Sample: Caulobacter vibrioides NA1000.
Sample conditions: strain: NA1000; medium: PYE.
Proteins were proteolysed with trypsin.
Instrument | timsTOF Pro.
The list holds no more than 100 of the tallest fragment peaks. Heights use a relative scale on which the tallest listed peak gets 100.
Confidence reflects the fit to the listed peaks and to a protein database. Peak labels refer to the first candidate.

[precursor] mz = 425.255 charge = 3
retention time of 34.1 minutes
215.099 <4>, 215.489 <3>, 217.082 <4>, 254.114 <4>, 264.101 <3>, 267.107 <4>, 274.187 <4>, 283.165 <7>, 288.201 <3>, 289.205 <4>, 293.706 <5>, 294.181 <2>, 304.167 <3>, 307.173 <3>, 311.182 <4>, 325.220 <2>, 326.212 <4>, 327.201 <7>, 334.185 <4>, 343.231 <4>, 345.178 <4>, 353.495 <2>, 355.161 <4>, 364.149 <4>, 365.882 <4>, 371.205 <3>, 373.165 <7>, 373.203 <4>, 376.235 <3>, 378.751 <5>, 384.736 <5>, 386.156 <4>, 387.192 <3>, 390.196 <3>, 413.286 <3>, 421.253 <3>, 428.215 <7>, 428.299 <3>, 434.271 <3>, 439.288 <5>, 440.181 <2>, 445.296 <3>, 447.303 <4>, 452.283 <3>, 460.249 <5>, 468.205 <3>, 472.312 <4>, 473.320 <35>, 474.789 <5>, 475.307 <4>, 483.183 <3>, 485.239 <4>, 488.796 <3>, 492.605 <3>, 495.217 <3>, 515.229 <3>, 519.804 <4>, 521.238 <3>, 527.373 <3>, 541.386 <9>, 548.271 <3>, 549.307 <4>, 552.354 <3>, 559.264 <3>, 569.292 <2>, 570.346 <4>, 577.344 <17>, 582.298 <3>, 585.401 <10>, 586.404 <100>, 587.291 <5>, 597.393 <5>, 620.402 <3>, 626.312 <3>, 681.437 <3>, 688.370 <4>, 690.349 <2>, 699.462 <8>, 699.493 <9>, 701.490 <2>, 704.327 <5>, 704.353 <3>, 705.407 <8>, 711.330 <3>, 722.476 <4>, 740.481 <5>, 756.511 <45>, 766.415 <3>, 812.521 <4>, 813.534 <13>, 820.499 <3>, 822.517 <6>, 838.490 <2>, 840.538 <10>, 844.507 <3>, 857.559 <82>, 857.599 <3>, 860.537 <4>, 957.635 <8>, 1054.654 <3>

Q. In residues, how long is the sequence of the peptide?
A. 11 residues in total.

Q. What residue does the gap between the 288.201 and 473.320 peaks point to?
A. The step is 185.119; lysine (K) with carbamidomethylation has residue mass 185.116 and matches it.

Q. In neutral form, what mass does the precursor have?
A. 1272.743 Da, the result of (m/z minus 1.00728) times 3.

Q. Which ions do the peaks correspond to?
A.
217.08 → internal TD
288.20 → y2
293.71 → y4(2+)
473.32 → y3
586.40 → y4
699.49 → y5
756.51 → y6
840.54 → y7-NH3
857.56 → y7

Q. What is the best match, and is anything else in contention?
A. TTDVTGIIK(+57.02)LR (fairly confident, 90%)